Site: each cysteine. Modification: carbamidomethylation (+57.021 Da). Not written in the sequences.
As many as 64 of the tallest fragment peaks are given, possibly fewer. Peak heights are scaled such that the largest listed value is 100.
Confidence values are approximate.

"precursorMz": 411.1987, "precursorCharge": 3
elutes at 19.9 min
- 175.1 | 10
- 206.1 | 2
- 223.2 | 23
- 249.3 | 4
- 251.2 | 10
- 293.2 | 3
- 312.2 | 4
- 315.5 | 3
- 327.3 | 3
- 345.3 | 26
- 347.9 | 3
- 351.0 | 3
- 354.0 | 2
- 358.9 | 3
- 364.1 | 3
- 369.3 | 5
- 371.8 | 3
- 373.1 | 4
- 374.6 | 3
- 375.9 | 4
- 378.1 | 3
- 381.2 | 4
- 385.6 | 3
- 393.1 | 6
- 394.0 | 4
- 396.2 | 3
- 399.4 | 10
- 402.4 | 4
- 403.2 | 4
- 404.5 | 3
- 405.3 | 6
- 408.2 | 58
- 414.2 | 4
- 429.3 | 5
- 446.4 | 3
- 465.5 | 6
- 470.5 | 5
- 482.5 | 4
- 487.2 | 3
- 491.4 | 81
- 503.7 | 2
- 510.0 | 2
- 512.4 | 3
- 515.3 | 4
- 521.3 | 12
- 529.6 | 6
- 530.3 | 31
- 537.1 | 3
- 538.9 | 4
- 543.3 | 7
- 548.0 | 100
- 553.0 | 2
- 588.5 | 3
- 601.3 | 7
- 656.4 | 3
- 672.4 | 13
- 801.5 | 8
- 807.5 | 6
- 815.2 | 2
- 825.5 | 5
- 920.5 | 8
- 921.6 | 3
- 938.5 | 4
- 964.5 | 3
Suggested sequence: HLYEAGDRDR (prob. 98%)
Mods: none | Formula: C51H78N18O18 | Monoisotopic mass: 1230.5741 Da | Mass error: +0.1 ppm | Backbone bonds with an ion: 6 of 9 | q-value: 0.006
Peak labels:
175.1 y1
223.2 a2
251.2 b2
345.3 y6^2+
396.2 b3-18
414.2 b3
446.4 y3
491.4 y8^2+
548.0 y9^2+
672.4 y6-17
801.5 y7-17

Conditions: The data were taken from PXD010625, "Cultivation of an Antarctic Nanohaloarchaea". Recorded for this sample: run type: fraction series; organism: Candidatus Nanohaloarchaeum antarcticus with Halorubrum lacusprofundi (enrichment co-culture); material: cells (whole cell protein extract); extract: SDS-PAGE gel slice, in-gel trypsin digest; fraction: gel slice 52-95 kDa. Digested with trypsin. Recorded on Orbitrap Fusion Lumos. Fragments were measured at unit resolution, so match them within 0.5 m/z.